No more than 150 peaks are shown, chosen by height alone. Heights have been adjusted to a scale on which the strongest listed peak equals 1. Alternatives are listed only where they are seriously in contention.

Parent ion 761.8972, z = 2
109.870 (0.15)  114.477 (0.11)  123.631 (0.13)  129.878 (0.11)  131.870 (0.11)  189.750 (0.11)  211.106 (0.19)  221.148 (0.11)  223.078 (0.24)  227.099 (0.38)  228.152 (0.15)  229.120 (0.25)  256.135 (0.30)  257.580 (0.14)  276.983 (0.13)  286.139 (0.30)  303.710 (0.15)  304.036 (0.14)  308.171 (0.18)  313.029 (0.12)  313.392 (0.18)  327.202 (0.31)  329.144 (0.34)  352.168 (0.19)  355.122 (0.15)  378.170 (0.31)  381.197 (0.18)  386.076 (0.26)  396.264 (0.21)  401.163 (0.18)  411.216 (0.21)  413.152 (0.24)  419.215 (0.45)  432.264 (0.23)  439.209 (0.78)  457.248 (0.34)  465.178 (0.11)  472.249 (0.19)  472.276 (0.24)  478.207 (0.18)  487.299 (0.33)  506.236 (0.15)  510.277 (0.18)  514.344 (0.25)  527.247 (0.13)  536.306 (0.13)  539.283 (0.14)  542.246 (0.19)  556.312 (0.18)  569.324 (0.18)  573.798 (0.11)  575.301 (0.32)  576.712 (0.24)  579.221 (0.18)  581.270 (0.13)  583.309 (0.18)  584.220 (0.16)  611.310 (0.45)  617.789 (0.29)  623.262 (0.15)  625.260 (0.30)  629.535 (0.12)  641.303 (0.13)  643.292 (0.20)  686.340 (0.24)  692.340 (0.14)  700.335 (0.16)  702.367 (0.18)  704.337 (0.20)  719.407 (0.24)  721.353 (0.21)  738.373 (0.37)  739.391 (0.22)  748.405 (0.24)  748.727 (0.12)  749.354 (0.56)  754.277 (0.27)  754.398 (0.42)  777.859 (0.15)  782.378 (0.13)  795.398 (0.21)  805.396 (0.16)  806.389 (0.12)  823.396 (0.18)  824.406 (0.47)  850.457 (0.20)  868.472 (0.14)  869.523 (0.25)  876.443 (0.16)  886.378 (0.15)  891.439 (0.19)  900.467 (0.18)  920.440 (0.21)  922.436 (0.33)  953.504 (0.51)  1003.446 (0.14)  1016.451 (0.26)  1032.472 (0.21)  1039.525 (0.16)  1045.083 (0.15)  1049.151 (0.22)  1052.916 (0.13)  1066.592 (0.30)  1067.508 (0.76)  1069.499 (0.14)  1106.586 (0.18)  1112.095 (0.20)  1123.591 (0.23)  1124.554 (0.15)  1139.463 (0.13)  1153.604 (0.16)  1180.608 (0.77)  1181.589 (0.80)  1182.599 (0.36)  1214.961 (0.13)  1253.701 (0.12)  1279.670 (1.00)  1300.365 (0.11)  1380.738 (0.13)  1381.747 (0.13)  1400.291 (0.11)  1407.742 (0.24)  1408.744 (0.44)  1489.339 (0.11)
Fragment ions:
mz,ion
1124.554,y10+
286.139,b3+
823.396,b8+
920.440,b9+
1067.508,b10+
1180.608,b11+
1279.670,b12+
1407.742,b13+
227.099,y2-NH3+
611.310,b6-H2O+
805.396,b8-H2O+
795.398,a8+
1039.525,a10+
Putative IDs:
1. DGLLTEHGPFLVQP (prob. 0.98)
PTMs: none; Elemental formula: C70H107N17O21; Calculated monoisotopic mass: 1521.7827 Da; Precursor error: -1.9 ppm; Share of listed intensity explained: 17%; Bonds covered: 8 of 13; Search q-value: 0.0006; Order taken from the database: D1-L3, T5-G8

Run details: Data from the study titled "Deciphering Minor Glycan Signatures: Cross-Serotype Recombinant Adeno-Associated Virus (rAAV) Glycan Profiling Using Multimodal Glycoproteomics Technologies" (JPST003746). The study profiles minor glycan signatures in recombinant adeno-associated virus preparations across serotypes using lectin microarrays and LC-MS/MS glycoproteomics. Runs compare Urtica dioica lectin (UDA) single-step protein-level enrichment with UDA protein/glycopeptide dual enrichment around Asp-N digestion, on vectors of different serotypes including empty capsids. Conditions of this sample: organism: adeno-associated virus (recombinant vector); strain: AAV serotype 5; material: purified recombinant AAV vector preparation. Proteolysis was carried out with Asp-N. Acquisition was done on timsTOF fleX MALDI-2.